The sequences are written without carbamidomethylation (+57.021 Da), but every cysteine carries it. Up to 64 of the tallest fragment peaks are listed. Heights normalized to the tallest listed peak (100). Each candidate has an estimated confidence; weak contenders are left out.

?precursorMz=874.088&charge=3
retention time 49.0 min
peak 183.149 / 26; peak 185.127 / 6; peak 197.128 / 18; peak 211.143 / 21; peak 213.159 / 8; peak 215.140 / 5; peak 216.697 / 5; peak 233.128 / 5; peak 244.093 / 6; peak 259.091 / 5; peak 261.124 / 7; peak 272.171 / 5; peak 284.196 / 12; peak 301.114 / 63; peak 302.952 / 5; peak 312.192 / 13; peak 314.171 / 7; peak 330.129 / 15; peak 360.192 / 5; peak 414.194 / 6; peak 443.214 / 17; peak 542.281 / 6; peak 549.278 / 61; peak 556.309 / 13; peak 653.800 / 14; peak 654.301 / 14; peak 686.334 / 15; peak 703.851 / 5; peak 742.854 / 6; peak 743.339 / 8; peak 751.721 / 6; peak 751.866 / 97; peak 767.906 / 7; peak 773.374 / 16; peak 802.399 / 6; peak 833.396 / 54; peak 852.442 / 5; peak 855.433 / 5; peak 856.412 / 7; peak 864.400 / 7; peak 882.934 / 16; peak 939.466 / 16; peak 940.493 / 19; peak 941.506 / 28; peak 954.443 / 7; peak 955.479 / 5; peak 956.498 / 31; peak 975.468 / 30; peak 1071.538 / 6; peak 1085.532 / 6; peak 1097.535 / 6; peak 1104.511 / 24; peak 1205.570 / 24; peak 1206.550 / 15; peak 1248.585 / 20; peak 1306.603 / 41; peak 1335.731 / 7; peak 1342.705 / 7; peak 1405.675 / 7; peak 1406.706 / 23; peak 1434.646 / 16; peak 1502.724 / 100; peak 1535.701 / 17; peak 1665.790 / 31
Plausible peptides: {"GDQIEEALVYPVTTETTSHPGGYR": "very high"}
Mods: none | Calculated mass: 2619.2453 Da | Matched intensity: 69% | Bond coverage: 14 of 23 | Protein match: Cobalamin biosynthesis protein COBIJ (cobI, Q0RNA7) | Residues: 65-88 | Residues the ladder does not order: G1-Q3, E5-A7, P20-R24
Ions assigned:
- int. AL, 185.127
- int. PV, 197.128
- int. LV, 213.159
- int. YP-28, 233.128
- int. DQ, 244.093
- int. EE, 259.091
- int. YP, 261.124
- int. ALV, 284.196
- b3, 301.114
- int. EAL, 314.171
- int. EEA, 330.129
- int. VYP, 360.192
- b4, 414.194
- int. IEEA, 443.214
- y5, 549.278
- y12^2, 653.800
- y12^2 M+1, 654.301
- y6, 686.334
- y14-18^2, 742.854
- y14-17^2, 743.339
- y14^2, 751.866
- y7, 773.374
- y15^2, 833.396
- b8, 856.412
- y16^2, 882.934
- y17^2, 939.466
- b9, 955.479
- y9, 975.468
- y10, 1104.511
- y11, 1205.570
- y12, 1306.603
- y13, 1405.675
- y14, 1502.724
- y15, 1665.790

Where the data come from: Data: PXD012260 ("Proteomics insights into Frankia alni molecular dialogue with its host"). The biological source of the sample is Frankia alni ACN14a. Sample details: strain: ACN14a. The proteins were cleaved with trypsin. Recorded on Q Exactive.